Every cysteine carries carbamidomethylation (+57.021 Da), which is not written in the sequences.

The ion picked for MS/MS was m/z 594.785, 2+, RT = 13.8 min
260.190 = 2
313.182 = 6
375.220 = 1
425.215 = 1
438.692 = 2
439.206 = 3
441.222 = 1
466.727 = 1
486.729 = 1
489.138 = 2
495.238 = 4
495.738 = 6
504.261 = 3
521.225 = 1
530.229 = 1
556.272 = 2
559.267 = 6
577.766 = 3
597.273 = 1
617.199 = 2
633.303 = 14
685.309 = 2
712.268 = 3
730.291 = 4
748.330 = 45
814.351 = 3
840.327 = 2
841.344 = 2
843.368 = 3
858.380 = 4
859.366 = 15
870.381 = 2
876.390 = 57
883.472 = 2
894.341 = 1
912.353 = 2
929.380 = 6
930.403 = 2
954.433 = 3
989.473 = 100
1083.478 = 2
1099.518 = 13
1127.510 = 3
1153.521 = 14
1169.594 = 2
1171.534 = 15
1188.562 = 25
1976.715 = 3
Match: AQLQDEEDLK
Estimated probability: 0.99
Lower-ranked matches: nothing close
Mods: none; Molecular formula: C49H81N13O21; Calculated monoisotopic mass: 1187.5670 Da; Explained intensity: 78%; Source protein: Elongation factor 2 (PDIGIT_LOCUS278, A0A9W4XJB9); Position in protein: 79-88; Observed mass: 1187.555 Da; Peptide ends: one end was not made by the enzyme
Peak identities:
- 313.182: b3
- 375.220: y3
- 438.692: y7++
- 486.729: y8-NH3++
- 495.238: y8++
- 504.261: y4
- 556.272: b5
- 559.267: y9++
- 633.303: y5
- 685.309: b6
- 748.330: y6
- 814.351: b7
- 858.380: y7-H2O
- 859.366: y7-NH3
- 876.390: y7
- 912.353: b8-NH3
- 929.380: b8
- 989.473: y8
- 1099.518: y9-H2O
- 1188.562: precursor

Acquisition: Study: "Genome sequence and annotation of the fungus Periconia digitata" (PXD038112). Sample species: Periconia digitata. Recorded for this sample: strain: Y3 (CNCM I-4278); material: mycelium. enzyme=trypsin. Recorded on timsTOF Pro.